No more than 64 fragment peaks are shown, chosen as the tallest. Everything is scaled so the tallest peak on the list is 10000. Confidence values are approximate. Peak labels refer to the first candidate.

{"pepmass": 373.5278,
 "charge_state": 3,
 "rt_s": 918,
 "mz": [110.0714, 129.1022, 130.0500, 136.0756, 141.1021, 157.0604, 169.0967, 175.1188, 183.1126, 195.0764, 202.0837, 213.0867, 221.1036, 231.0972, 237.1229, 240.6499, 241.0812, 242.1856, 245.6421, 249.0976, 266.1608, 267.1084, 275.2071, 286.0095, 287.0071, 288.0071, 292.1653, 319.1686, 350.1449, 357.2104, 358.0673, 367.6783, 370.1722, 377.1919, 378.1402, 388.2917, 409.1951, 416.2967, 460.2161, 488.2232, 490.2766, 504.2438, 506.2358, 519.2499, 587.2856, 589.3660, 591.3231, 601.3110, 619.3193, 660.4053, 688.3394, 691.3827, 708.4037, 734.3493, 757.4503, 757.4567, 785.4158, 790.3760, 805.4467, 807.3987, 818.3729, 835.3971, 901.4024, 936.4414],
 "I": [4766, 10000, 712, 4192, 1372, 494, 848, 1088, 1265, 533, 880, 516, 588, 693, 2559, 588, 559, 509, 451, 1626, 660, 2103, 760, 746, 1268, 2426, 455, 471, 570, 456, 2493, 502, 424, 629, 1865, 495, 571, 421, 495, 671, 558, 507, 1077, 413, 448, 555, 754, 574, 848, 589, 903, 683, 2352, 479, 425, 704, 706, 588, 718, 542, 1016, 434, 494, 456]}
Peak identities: 175.1188 [y1+ +R], 416.2967 [y3+ +IK], 785.4158 [y6-H2O+], 183.1126 [b2-H2O+]
Possible identities:
1. ISDEEEIKR - 85%
PTMs: none
Elemental formula: C46H79N13O19
Cleavages seen: 2 of 8
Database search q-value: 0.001
Protein match: Dihydropteroate synthase (folP, A0A0B6A9E0)
Species: Priestia megaterium
Probable co-eluting peptide: HEKIEVPASNIKK (4+, m/z 373.97): 267.1084 [b2+], 275.2071 [y2+], 388.2917 [y3+], 589.3660 [y5+], 660.4053 [y6+], 757.4567 [y7+]

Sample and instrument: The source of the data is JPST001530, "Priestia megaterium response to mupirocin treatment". This one is from Priestia megaterium NBRC 15308 = ATCC 14581. The sample: strain: NBRC 15308 (ATCC 14581). Proteolysis: trypsin. The spectra were recorded on Q Exactive.